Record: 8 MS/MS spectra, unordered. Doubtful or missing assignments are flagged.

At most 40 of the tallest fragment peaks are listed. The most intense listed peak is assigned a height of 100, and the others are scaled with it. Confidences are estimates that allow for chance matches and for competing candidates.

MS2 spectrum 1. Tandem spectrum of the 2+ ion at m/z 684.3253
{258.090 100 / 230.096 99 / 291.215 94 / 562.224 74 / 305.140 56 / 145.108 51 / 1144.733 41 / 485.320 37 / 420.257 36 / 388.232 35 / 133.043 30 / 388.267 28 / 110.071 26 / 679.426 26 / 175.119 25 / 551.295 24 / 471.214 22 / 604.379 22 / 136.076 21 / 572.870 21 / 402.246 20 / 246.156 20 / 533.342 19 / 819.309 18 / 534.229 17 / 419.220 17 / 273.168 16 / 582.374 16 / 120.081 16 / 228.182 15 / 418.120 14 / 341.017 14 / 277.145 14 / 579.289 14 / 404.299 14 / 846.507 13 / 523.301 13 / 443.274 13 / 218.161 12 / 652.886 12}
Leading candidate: unassigned

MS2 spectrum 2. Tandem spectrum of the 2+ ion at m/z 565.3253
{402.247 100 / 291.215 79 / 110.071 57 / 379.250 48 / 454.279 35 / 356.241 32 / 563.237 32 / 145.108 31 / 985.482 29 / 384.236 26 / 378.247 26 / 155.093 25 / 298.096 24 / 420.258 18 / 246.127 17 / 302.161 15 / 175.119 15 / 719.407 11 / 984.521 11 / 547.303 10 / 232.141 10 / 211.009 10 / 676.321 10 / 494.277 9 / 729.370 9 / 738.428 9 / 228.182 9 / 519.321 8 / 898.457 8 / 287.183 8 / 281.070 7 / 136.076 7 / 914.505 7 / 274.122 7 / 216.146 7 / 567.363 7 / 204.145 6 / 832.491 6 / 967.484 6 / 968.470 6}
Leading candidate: (+144.10)-AEGVLAAQAR (prob. 30%) or anything else (prob. 70%)
Marked peaks: 145.108 -> cleaved tag, 175.119 -> y1, 738.428 -> b7-H2O, 914.505 -> y9, 216.146 -> b1

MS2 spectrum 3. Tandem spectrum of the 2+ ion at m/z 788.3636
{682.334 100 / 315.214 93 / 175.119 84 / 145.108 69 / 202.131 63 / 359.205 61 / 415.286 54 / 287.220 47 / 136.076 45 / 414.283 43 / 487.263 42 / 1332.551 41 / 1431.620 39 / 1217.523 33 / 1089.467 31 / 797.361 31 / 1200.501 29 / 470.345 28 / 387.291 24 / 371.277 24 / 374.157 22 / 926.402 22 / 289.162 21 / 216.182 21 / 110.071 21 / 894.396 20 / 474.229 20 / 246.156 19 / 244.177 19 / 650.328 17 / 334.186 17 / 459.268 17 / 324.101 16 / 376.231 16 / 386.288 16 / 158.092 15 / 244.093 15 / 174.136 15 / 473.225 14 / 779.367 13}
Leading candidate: unidentified

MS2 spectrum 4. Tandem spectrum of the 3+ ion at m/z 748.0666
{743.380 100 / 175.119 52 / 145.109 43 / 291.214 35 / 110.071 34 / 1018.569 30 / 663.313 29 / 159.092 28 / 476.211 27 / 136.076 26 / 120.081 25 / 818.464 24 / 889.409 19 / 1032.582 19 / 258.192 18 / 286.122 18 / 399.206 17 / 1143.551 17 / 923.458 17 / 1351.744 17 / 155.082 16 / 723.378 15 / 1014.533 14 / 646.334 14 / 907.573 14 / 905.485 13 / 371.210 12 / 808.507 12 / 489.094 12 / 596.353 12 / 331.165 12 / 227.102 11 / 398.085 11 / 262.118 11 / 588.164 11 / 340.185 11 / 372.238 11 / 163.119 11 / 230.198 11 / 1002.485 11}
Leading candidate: none found

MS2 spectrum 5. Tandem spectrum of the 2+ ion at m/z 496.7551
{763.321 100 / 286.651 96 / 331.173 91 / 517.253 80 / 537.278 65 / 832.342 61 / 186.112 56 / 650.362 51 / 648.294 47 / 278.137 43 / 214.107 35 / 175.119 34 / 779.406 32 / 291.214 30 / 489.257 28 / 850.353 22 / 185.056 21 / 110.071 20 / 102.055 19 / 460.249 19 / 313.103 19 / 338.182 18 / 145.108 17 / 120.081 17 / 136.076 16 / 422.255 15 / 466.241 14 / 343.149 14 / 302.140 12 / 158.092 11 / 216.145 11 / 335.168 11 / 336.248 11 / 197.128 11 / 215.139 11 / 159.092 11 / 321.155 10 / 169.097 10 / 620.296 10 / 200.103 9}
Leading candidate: not identified

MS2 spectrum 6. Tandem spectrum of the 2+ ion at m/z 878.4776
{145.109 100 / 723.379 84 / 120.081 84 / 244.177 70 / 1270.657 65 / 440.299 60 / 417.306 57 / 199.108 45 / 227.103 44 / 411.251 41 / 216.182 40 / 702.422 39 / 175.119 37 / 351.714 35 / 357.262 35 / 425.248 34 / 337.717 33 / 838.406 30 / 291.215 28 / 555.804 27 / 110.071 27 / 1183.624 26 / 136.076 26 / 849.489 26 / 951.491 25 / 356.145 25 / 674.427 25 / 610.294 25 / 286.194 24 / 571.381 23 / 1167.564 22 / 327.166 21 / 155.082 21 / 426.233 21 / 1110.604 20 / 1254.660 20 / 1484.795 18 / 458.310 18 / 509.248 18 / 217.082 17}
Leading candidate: no peptide assigned

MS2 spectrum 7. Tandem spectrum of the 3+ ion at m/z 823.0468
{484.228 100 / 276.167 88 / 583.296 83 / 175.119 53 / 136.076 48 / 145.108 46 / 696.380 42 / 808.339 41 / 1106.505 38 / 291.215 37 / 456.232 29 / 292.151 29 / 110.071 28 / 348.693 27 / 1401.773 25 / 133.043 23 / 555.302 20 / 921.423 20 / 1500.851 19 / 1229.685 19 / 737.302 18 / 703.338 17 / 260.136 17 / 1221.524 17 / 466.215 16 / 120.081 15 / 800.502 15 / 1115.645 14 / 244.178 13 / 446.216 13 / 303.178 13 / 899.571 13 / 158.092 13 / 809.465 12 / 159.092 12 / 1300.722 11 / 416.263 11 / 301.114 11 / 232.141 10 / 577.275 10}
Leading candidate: unknown

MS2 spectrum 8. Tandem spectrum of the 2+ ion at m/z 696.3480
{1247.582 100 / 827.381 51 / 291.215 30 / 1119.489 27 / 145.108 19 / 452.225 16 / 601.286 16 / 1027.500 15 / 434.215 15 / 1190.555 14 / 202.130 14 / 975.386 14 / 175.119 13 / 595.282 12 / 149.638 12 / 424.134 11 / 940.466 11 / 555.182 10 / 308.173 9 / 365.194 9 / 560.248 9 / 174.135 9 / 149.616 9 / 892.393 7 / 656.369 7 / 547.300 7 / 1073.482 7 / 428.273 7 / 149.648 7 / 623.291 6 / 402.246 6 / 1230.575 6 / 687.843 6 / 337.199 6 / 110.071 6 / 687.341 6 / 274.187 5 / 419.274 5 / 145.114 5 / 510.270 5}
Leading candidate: unassigned

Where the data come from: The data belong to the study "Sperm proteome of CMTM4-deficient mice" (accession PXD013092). The biological source of the sample is Mus musculus. Sample conditions: material: sperm; itraq mix: Cmtm4 knockout and wild type. The peptides come from proteins digested with trypsin. Recorded on Q Exactive.